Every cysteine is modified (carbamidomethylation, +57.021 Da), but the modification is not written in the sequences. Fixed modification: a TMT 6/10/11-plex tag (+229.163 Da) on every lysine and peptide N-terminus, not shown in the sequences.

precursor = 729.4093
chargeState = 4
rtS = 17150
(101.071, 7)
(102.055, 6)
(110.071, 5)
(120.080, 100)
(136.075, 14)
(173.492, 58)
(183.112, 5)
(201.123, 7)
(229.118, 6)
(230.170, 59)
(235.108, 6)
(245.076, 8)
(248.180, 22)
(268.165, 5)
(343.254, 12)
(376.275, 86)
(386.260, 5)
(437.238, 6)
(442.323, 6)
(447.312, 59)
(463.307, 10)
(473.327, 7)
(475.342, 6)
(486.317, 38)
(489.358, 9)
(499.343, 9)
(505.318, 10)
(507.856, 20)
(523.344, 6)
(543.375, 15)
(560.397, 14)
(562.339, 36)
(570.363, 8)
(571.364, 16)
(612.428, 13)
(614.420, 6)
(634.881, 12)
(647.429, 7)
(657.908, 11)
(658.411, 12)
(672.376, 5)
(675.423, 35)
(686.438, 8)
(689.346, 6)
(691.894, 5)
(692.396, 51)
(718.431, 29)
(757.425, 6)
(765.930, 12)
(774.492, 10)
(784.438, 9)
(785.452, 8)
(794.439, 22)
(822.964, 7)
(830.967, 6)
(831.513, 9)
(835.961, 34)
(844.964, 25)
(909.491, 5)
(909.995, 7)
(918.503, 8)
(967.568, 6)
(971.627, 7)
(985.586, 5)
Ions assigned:
mz,ion
376.275,y1
447.312,y2
562.339,y3
675.423,y4
774.492,y5
343.254,b1
971.627,b5
486.317,b5++
570.363,b7++
634.881,b8++
692.396,b9++
765.930,b10++
794.439,b11++
844.964,b12++
918.503,b13++
757.425,b10-NH3++
835.961,b12-H2O++
909.491,b13-H2O++
201.123,ID-CO internal
229.118,ID internal
235.108,FS internal
245.076,ED internal
102.055,imm. E
120.080,imm. F
230.170,whole tag
909.995,b13-H2O++ isotope
Best hit: IKVGDPAEDFGTFFSAVIDAK - 99%
Modified residues: only the fixed ones | Precursor error: -0.5 ppm | Explained intensity: 62% | Backbone bonds with an ion: 14 of 20 | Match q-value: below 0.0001 | Observed mass: 2913.608 Da | Residues whose order the peaks leave open: K2-D5, P6-A7, F14-A16

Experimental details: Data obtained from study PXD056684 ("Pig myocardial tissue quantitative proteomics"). Derived from Sus scrofa domesticus. Sample details: strain: Large White; material: myocardial tissue. enzyme=trypsin. Mass spectrometer: Orbitrap Fusion. Fragmentation method: HCD.